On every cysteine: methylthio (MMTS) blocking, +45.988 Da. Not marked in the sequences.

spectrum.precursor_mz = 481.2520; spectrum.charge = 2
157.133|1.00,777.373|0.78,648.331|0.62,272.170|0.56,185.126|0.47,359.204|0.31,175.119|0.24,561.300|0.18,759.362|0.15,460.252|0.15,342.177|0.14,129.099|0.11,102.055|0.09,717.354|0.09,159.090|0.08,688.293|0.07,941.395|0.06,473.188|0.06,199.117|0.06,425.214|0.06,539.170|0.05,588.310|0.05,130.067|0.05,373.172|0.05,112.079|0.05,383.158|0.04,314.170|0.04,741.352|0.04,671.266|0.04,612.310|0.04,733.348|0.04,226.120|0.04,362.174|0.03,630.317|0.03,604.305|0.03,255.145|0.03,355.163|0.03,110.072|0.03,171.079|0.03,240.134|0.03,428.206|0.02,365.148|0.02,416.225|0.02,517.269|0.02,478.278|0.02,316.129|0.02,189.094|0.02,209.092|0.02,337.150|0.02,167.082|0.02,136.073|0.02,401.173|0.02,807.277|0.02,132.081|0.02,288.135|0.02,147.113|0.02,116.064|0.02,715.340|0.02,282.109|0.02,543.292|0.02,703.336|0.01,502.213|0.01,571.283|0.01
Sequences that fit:
* ALESTTPSR [98%]
Formula: C39H68N12O16; Calculated monoisotopic mass: 960.4876 Da; Intensity explained: 65%; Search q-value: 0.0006; Measured neutral mass: 960.489 Da; Order taken from the database: A1-L2, P7-S8
Fragment annotation:
mz,ion
102.06,imm(E)
157.13,a2
175.12,y1
185.13,b2
314.17,b3
342.18,y3-NH3
359.20,y3
460.25,y4
543.29,y5-H2O
561.30,y5
630.32,y6-H2O
648.33,y6
759.36,y7-H2O
777.37,y7

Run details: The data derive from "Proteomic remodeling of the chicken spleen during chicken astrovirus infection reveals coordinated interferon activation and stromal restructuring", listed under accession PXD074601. Derived from Gallus gallus. Proteolysis: trypsin. Acquired on Q Exactive.